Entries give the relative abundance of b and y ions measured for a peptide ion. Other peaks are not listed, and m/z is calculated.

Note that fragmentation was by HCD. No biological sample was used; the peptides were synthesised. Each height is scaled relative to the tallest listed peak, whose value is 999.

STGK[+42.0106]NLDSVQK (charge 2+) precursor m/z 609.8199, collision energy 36
147.113(739) "y1", 189.087(320) "b2", 275.171(509) "y2"
374.240(190) "y3", 461.272(719) "y4", 487.269(60) "y8 2+"
576.299(779) "y5", 689.383(569) "y6", 803.426(999) "y7"
973.531(80) "y8", 1030.553(440) "y9"

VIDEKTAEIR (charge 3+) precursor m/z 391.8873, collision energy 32
175.119(759) "y1", 213.160(100) "b2", 288.203(629) "y2"
328.187(20) "b3", 359.216(250) "y6 2+", 417.246(170) "y3"
423.738(180) "y7 2+", 481.251(539) "y8 2+", 488.283(460) "y4"
500.271(150) "b9 2+", 537.793(210) "y9 2+", 589.330(999) "y5"
717.425(200) "y6", 846.468(80) "y7", 961.495(50) "y8"

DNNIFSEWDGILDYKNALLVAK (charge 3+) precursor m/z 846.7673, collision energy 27
147.113(80) "y1", 159.113(20) "y3 2+", 218.150(130) "y2"
230.077(450) "b2", 317.218(70) "y3", 344.120(529) "b3"
430.302(40) "y4", 457.204(230) "b4", 604.273(30) "b5"
624.372(50) "y11 2+", 709.424(100) "y13 2+", 728.466(40) "y7"
766.938(70) "y14 2+", 856.561(30) "y8", 859.977(190) "y15 2+"
924.499(140) "y16 2+", 968.015(450) "y17 2+", 1019.625(70) "y9"
1041.549(999) "y18 2+", 1098.091(110) "y19 2+", 1134.652(100) "y10"
1155.112(60) "y20 2+", 1247.736(100) "y11", 1417.841(30) "y13"

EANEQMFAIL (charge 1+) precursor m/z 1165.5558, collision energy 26
572.231(420) "b5", 703.272(360) "b6", 850.340(529) "b7"
921.377(999) "b8", 1034.461(669) "b9"

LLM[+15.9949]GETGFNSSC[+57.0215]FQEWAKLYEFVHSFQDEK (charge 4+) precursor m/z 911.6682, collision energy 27
147.113(333) "y1", 227.175(951) "b2", 276.155(951) "y2"
374.211(714) "b3", 445.704(333) "y7 2+", 495.238(143) "y8 2+"
560.275(523) "b5", 661.323(238) "b6", 753.341(714) "y6"
771.367(190) "y12 2+", 831.051(190) "y19 3+", 835.415(238) "y13 2+"
865.412(190) "b8", 870.933(380) "y14 2+", 889.072(333) "y21 3+"
890.400(761) "y7", 927.087(428) "y22 3+", 963.973(333) "y15 2+"
976.110(333) "y23 3+", 989.469(380) "y8", 995.117(571) "y24 3+"
1028.494(238) "y16 2+", 1028.799(999) "y25 3+", 1071.813(190) "y26 3+"
1085.163(190) "b27 3+", 1090.821(999) "y27 3+", 1092.523(523) "y17 2+"
1136.537(428) "y9", 1139.832(714) "y28 3+", 1166.058(238) "y18 2+"
1246.073(190) "y19 2+", 1289.589(428) "y20 2+", 1333.105(285) "y21 2+"
1390.126(190) "y22 2+", 1463.661(143) "y23 2+"

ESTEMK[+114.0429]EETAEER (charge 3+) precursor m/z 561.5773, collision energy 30
175.119(150) "y1", 217.082(80) "b2", 252.624(50) "y4 2+"
303.148(90) "y5 2+", 304.162(380) "y2", 318.130(30) "b3"
432.191(10) "y7 2+", 433.204(470) "y3", 447.172(40) "b4"
504.241(789) "y4", 553.260(330) "y8 2+", 578.213(20) "b5"
605.289(999) "y5", 618.780(300) "y9 2+", 683.301(20) "y10 2+"
733.825(70) "y11 2+", 734.332(539) "y6", 777.341(30) "y12 2+"
820.351(20) "b6", 863.374(380) "y7", 949.393(10) "b7"
1105.512(40) "y8", 1236.552(20) "y9"

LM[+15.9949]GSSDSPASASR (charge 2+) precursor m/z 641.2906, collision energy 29
175.119(80) "y1", 261.127(999) "b2", 262.151(130) "y2"
294.659(10) "y6 2+", 318.148(240) "b3", 333.188(160) "y3"
405.180(180) "b4", 420.220(170) "y4", 491.257(40) "y5"
511.231(10) "y11 2+", 584.749(90) "y12 2+", 588.310(709) "y6"
607.239(90) "b6", 675.342(500) "y7", 694.271(40) "b7"
790.369(220) "y8", 877.401(280) "y9", 964.433(120) "y10"
1021.454(849) "y11"